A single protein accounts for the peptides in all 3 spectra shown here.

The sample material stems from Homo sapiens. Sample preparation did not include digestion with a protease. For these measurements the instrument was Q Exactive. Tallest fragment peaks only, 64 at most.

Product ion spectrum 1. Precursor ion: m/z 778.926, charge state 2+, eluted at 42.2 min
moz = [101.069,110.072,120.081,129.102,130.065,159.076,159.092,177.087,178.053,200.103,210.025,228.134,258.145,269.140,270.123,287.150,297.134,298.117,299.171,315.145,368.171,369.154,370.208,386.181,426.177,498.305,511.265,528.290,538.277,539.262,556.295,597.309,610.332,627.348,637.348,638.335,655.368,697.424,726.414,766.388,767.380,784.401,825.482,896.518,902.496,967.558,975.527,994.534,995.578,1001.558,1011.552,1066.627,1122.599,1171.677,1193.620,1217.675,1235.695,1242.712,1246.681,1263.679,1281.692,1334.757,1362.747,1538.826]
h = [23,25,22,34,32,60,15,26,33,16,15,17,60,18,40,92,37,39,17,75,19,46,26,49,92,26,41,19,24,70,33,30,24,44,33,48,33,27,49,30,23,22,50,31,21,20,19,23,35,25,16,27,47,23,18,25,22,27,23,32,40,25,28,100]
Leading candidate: QWAGLVEKVQAAVGT
Est. probability: 99%
Matched peaks: {"a2": 287.150, "b4-NH3": 426.177, "b2": 315.145, "b5-NH3": 539.262, "y2-H2O": 159.076, "y3-H2O": 258.145, "b3": 386.181, "b6-NH3": 638.335, "b10-NH3": 1122.599, "b3-NH3": 369.154, "y7-H2O": 627.348, "b12": 1281.692, "b2-NH3": 298.117, "b2-H2O": 297.134, "b6-H2O": 637.348, "b6": 655.368, "b5": 556.295, "b12-H2O": 1263.679, "b11-NH3++": 597.309, "b7-H2O": 766.388, "b13-H2O": 1362.747, "y13": 1242.712, "y2": 177.087, "internal-VQAA": 370.208, "y10": 1001.558, "b5-H2O": 538.277, "b9-NH3": 994.534, "b7-NH3": 767.380, "y12": 1171.677, "b7": 784.401, "y9": 902.496, "b3-H2O": 368.171, "a5": 528.290, "b11-NH3": 1193.620, "internal-VQA": 299.171, "internal-VQ": 228.134, "b9": 1011.552, "internal-QA": 200.103, "Imm-W": 159.092}

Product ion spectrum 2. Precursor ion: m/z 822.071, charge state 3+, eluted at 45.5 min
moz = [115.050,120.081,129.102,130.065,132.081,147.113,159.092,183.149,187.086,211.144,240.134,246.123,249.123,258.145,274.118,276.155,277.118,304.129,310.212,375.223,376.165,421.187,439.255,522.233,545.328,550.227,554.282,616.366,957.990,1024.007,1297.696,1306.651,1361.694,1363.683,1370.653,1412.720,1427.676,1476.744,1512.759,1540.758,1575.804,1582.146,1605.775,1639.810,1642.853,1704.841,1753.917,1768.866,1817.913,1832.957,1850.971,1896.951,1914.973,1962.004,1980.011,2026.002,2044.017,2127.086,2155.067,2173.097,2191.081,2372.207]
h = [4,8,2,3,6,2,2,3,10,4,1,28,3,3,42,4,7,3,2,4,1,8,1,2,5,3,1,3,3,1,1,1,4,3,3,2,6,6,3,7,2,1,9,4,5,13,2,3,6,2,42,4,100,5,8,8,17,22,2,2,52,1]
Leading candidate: SWFEPLVEDM(+15.99)QRQWAGLVEK
Est. probability: 98%
Matched peaks: {"y16": 1914.973, "y18": 2191.081, "y16-CH4SO": 1850.971, "b2": 274.118, "a2": 246.123, "y18-CH4SO": 2127.086, "y17": 2044.017, "y14": 1704.841, "y13": 1605.775, "b3": 421.187, "y17-H2O": 2026.002, "Imm-F": 120.081, "y17-CH4SO": 1980.011, "internal-FE": 277.118, "y15": 1817.913, "y5": 545.328, "y2": 276.155, "y16-H2O": 1896.951, "internal-PL": 211.144, "y3": 375.223, "y11": 1361.694, "internal-PL-CO": 183.149, "y2-H2O": 258.145, "internal-FE-CO": 249.123, "b4": 550.227, "y6": 616.366, "y16++": 957.990, "y1-H2O": 129.102, "y1": 147.113, "y15-CH4SO": 1753.917, "Imm-W": 159.092, "a4": 522.233, "internal-PLV": 310.212, "y12-CH4SO": 1412.720, "y11-CH4SO": 1297.696, "internal-PLVED": 554.282, "internal-EPLV": 439.255}

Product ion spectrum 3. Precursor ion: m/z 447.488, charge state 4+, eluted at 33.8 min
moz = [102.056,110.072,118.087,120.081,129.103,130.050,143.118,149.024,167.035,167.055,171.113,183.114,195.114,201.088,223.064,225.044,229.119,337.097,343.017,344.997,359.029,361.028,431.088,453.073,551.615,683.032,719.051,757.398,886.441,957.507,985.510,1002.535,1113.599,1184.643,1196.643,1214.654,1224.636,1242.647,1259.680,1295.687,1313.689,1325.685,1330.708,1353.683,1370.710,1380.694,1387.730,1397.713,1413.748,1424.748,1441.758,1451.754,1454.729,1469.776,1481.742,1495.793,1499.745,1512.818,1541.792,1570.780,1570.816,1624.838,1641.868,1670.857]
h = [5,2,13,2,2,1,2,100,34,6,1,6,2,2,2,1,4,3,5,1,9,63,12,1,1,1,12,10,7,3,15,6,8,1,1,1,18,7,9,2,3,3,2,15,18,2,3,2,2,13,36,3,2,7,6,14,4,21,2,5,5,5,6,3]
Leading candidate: TRDRLDEVKEQVAEV
Est. probability: 99%
Matched peaks: {"b11": 1370.710, "b10-H2O": 1224.636, "b11-NH3": 1353.683, "b8": 985.510, "y1": 118.087, "b6": 757.398, "b9": 1113.599, "b7": 886.441, "b10": 1242.647, "b12": 1469.776, "Imm-E": 102.056, "y2-H2O": 229.119, "b12-H2O": 1451.754, "a10": 1214.654}

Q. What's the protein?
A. Apolipoprotein E (APOE, P02649).

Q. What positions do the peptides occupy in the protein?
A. TRDRLDEVKEQVAEV (243-257), SWFEPLVEDMQRQWAGLVEK (281-300), QWAGLVEKVQAAVGT (293-307).

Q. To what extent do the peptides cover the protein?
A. They account for 42 of the protein's 317 residues (13%).